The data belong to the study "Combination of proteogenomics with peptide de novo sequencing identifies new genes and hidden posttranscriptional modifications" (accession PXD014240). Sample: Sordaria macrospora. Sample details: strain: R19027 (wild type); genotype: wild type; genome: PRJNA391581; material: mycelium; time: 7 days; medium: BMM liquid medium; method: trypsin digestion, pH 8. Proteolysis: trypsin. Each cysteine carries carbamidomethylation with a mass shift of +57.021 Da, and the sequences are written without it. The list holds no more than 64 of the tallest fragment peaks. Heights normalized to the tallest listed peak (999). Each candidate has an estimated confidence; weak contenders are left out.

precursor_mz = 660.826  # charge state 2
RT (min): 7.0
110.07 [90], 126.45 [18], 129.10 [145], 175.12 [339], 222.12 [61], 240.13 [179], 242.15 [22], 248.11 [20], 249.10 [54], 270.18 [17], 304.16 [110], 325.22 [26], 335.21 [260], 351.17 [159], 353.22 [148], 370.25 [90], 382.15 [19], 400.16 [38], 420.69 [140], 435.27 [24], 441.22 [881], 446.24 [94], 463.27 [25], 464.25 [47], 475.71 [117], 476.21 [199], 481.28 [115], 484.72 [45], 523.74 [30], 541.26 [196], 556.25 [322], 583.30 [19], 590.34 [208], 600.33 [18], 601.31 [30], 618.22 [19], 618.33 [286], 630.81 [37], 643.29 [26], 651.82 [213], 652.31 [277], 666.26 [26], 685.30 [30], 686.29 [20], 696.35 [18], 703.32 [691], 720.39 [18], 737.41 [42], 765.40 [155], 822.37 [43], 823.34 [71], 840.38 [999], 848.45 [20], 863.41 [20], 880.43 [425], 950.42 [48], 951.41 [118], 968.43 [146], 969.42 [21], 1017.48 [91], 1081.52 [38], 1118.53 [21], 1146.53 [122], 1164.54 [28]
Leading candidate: [-17.0265]-QKLQHFDHER 99%
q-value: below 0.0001
Protein match: Catalase (SMACR_06468, A0A8S8ZN54)
Protein positions: 86-95
Assigned peaks: 840.38 is y6 | 441.22 is y3 | 703.32 is y5 | 880.43 is b7 | 175.12 is y1 | 556.25 is y4 | 618.33 is b5 | 652.31 is prec-NH3^2 | 335.21 is b3-H2O | 651.82 is prec-H2O^2 | 590.34 is a5 | 476.21 is y7-NH3^2 | 541.26 is y8^2 | 240.13 is b2 | 765.40 is b6 | 353.22 is b3 | 968.43 is y7 | 420.69 is y6^2 | 1146.53 is b9 | 951.41 is y7-NH3 | 475.71 is y7-H2O^2 | 481.28 is b4 | 304.16 is y2 | 110.07 is imm H | 370.25 is KLQ internal | 823.34 is y6-NH3 | 222.12 is b2-H2O | 950.42 is y7-H2O | 464.25 is b4-NH3 | 484.72 is y7^2 | 822.37 is y6-H2O | 737.41 is a6 | 400.16 is HFD internal | 1081.52 is y8 | 685.30 is y5-H2O | 601.31 is b5-NH3 | 325.22 is a3 | 463.27 is b4-H2O | 242.15 is LQ internal | 863.41 is b7-NH3 | 686.29 is y5-NH3 | 600.33 is b5-H2O